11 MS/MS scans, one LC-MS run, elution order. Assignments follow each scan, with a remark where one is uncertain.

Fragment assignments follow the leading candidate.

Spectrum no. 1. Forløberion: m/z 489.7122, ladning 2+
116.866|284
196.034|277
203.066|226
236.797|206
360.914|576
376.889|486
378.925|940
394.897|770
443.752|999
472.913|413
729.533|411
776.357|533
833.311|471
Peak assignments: 776.36 y7, 203.07 b2 +SD
Sequence: SDDNNNTAK
Match confidence: 0.55
Runners-up: none of these (0.45)

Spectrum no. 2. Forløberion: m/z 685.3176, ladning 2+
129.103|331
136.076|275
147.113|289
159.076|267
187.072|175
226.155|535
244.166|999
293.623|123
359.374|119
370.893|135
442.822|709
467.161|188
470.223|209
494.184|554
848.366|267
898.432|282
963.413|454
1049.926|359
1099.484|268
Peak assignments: 147.11 y1 +K, 244.17 y2 +P, 187.07 b2 +DA, 494.18 b5 +GLD[Cation:Na], 848.37 b8 +PEK, 963.41 b9 +D, 129.10 y1-H2O, 226.16 y2-H2O, 159.08 a2, 470.22 int PEKD, 136.08 Y immonium
Sequence: DAGLDPEKDYPK + a sodium ion in place of a proton (+21.982 Da) (site open)
Match confidence: 0.90
Runners-up: nothing close

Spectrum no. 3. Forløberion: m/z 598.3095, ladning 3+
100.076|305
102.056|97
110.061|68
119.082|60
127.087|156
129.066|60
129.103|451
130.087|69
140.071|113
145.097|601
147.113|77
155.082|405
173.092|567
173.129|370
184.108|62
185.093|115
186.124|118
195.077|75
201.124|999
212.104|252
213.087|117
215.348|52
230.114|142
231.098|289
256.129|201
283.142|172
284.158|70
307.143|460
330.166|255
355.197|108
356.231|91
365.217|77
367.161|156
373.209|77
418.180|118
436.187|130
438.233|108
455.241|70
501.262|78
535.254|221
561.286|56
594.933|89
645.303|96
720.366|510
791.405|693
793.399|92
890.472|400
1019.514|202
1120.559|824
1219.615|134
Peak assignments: 147.11 y1 +K, 307.14 y2 +C[Carbamidomethyl], 436.19 y3 +E, 535.25 y4 +V, 720.37 y6 +GK, 791.41 y7 +A, 890.47 y8 +V, 1019.51 y9 +E, 1120.56 y10 +T, 1219.62 y11 +V, 173.09 b2 +AT, 129.10 y1-H2O, 130.09 y1-NH3, 418.18 y3-H2O, 501.26 y9-H2O^2+, 155.08 b2-H2O, 283.14 b3-H2O, 145.10 a2, 129.07 int AG, 173.13 int TV-CO, 186.12 int GK, 201.12 int TV, 212.10 int TQ-H2O, 213.09 int TE-H2O, 230.11 int TQ, 231.10 int TE, 330.17 int VTE, 356.23 int VAGK, 373.21 int TATV, 102.06 E immonium
Sequence: ATQTATVTEVAGKVEC[Carbamidomethyl]K
Match confidence: 0.99
Runners-up: nothing close
Molecular formula: C74H129N21O28S

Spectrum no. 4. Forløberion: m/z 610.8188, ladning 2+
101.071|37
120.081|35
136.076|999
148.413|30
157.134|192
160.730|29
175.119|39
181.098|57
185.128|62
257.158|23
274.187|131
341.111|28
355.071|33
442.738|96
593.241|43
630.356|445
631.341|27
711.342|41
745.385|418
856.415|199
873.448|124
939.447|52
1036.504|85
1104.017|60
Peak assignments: 175.12 y1 +R, 274.19 y2 +V, 630.36 y5 +NLE, 745.39 y6 +N[Deamidated], 873.45 y7 +Q, 1036.50 y8 +Y, 185.13 b2 +LA, 257.16 y2-NH3, 856.42 y7-NH3, 157.13 a2, 101.07 Q immonium, 136.08 Y immonium
Sequence: LAYQN[Deamidated]NLEVR
Match confidence: 0.70
Runners-up: LAYQNN[Deamidated]LEVR (0.30)
Same sequence; the site is what is uncertain.

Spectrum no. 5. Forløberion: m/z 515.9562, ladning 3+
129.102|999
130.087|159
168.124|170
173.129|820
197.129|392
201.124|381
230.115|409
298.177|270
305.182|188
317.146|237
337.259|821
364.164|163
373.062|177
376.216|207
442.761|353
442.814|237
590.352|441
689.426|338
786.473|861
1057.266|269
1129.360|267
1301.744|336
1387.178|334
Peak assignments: 305.18 y3 +SAK, 376.22 y4 +A, 590.35 y6 +TL, 689.43 y7 +V, 786.47 y8 +P, 230.12 b2 +TQ, 317.15 b3 +S, 129.10 y1-H2O, 130.09 y1-NH3, 201.12 y2-NH3, 298.18 int PVT
Sequence: TQSSAATIPVTLASAK
Match confidence: 0.90
Runners-up: nothing close
Molecular formula: C66H116N18O24

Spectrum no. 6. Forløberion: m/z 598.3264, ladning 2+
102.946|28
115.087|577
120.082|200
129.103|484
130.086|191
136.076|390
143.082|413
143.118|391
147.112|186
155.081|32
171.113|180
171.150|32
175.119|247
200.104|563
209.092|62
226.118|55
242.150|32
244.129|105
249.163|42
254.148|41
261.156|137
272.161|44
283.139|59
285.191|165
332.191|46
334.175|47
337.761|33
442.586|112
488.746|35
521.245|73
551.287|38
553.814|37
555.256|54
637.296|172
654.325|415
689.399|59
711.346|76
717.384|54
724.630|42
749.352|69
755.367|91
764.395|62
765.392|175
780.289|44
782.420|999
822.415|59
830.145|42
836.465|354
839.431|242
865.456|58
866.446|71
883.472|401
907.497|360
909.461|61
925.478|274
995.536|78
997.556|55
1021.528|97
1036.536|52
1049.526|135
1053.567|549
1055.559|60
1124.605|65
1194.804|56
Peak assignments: 175.12 y1 +R, 782.42 y6, 883.47 y7 +T, 1053.57 y9 +GL, 1124.61 y10 +A, 143.08 b2 +AA, 200.10 b3 +G, 1021.53 b10, 764.40 y6-H2O, 765.39 y6-NH3, 865.46 y7-H2O, 866.45 y7-NH3, 1036.54 y9-NH3, 115.09 a2, 143.12 int GL-CO, 171.11 int GL, 242.15 int AGL, 272.16 int GLT
Sequence: AAGLTQKELSR and a sodium ion in place of a proton (+21.982 Da), position not fixed by the fragments
Match confidence: 0.90
Runners-up: nothing close

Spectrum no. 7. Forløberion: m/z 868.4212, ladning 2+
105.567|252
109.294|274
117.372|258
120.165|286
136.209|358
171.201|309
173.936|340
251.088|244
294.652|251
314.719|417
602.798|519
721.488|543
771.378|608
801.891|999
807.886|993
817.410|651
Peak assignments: none made
Sequence: unidentified

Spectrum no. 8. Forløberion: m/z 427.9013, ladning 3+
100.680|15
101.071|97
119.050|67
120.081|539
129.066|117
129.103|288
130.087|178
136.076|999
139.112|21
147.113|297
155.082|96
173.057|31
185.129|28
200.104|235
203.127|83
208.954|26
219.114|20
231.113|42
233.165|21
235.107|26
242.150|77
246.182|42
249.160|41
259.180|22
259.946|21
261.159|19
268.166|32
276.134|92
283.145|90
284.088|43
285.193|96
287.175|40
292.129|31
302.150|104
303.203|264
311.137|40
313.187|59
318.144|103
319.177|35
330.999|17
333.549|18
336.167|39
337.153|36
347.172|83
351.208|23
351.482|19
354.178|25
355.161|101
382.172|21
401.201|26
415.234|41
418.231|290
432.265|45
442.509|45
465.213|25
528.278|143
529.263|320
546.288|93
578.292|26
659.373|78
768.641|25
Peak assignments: 147.11 y1 +K, 246.18 y2 +V, 303.20 y3 +G, 418.23 y4 +N[Deamidated], 546.29 y5 +Q, 659.37 y6 +L, 129.07 b2 +AG, 200.10 b3 +A, 313.19 b4 +L, 129.10 y1-H2O, 130.09 y1-NH3, 285.19 y3-H2O, 401.20 y4-NH3, 529.26 y5-NH3, 101.07 a2, 173.06 int N[Deamidated]G, 185.13 int AL, 233.17 int LF-CO, 242.15 int LQ, 261.16 int LF, 283.15 int FY-CO, 311.14 int FY, 120.08 F immonium, 136.08 Y immonium
Sequence: AGALFYLQN[Deamidated]GVK
Match confidence: 0.99
Runners-up: nothing close
Molecular formula: C60H92N14O17

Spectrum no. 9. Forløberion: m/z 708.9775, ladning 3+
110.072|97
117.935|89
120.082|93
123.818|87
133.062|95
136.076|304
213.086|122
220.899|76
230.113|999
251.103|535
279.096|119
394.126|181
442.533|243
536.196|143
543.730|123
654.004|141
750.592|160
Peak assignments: 133.06 y1 +N, 230.11 y2 +P, 279.10 b2 +DY, 394.13 b3 +D, 536.20 b5 +AA, 213.09 y2-NH3, 251.10 a2, 110.07 H immonium, 120.08 F immonium, 136.08 Y immonium
Sequence: DYDAAVIATGHC[Carbamidomethyl]GFGMGATPN
Match confidence: 0.90
Runners-up: nothing close
Molecular formula: C90H133N25O31S2

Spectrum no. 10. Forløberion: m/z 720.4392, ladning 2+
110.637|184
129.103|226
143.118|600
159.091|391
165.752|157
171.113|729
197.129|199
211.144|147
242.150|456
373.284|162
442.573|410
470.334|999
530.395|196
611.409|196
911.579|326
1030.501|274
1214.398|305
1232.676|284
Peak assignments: 373.28 y3 +LIK, 470.33 y4 +P, 171.11 b2 +GI, 242.15 b3 +A, 129.10 y1-H2O, 143.12 a2, 211.14 int PL
Sequence: GIAMGVGGLITPLIK
Match confidence: 0.90
Runners-up: nothing close
Molecular formula: C66H118N16O17S

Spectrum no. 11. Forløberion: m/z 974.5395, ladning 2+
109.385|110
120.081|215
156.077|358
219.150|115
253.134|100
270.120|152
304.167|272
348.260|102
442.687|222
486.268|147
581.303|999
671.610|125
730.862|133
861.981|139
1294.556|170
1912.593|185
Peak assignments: 156.08 y1 +H, 270.12 y3 +GG, 581.30 y6 +PLT, 304.17 b3 +VFG, 219.15 a2, 120.08 F immonium
Sequence: VFGLNPGIGLAAGSIPLTGGH
Match confidence: 0.60
Runners-up: none of these (0.40)

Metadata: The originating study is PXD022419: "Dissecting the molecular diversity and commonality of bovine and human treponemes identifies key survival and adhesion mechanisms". Sample conditions: material: cell pellet. Digestion protease: trypsin. Spectrometer: Q Exactive.